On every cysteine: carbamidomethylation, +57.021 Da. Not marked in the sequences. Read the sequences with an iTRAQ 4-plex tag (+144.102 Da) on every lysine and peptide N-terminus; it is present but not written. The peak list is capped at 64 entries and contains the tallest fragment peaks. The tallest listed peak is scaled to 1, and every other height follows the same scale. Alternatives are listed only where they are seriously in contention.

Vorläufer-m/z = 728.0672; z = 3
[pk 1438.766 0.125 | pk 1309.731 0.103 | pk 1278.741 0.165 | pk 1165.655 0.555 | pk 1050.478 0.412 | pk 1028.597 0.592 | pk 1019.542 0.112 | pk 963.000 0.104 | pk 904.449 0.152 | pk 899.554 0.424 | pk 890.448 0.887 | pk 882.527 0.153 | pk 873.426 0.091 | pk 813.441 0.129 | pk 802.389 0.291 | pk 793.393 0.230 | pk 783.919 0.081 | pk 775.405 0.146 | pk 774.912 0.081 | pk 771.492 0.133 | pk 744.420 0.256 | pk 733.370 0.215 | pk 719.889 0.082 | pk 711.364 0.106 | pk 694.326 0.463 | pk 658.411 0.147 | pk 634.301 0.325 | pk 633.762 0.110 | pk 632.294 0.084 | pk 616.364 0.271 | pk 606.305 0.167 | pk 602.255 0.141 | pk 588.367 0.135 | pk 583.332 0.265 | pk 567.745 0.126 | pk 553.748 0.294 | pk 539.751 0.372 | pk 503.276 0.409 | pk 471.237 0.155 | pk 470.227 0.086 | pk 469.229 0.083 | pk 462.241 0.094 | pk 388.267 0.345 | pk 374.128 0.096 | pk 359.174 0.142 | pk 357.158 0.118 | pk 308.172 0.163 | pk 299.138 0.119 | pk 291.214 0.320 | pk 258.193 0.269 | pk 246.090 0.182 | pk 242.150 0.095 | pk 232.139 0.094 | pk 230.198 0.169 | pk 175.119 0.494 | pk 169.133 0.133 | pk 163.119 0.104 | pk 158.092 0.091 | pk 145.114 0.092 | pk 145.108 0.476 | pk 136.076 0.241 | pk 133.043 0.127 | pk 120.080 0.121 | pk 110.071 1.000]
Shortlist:
1. LMNLQCIHEQLNRPK (confidence 0.99)
Elemental formula: C88[13C]6H160N28[15N]2O25S2 | Calculated monoisotopic mass: 2181.1754 Da | Cleavages seen: 12 of 14 | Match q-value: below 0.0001 | Protein: Dynein axonemal heavy chain 17 (Dnah17, Q69Z23) | Residues: 232-246 | Taxon: Mus musculus | Neutral mass: 2181.180 Da | Residues the ladder does not order: M2-N3, N12-R13
Ions assigned: H immonium (110.071), y7 (1028.597), y8 (1165.655), cleaved tag (145.108), y6 (899.554), b3 (503.276), y2 (388.267), y1 (291.214), b4 (616.364), b1 (258.193), y8^2 (583.332), b5 (744.420), internal MN (246.090), a1 (230.198), y9 (1278.741), y6-NH3 (882.527), b6 (904.449), y4 (658.411), y11-NH3^2 (775.405), internal MNL (359.174), a4 (588.367), y5 (771.492), C(cam) immonium (133.043), y10 (1438.766), y14^2 (963.000), internal LQ (242.150), y10^2 (719.889), y11^2 (783.919), y11-H2O^2 (774.912)

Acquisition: Sample from Mus musculus. Recorded for this sample: material: sperm; itraq mix: Cmtm4 knockout and wild type. Digest: trypsin. Instrument used: Q Exactive.